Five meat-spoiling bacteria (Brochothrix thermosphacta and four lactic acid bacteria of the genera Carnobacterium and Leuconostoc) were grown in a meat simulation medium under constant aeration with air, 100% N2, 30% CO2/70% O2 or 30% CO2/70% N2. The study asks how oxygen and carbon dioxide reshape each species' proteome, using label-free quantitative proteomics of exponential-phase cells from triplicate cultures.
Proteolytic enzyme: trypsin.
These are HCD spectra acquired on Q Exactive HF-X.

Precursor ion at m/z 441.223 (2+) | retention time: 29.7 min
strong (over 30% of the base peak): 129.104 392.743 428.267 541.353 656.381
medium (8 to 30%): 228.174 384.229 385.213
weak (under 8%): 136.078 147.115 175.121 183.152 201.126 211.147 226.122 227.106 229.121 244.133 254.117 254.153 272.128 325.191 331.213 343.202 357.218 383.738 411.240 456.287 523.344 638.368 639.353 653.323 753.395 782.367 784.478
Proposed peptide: VEVDYEK (0.90)
PTMs: none; Theoretical neutral mass: 880.4178 Da; Explained intensity: 3%; Bond coverage: 3 of 6; Taxon: Carnobacterium maltaromaticum; Precursor neutral mass: 880.431 Da
Interpreted peaks: 147.115: y1 | 653.323: y5 | 782.367: y6 | 229.121: b2 | 201.126: a2 | 136.078: Y immonium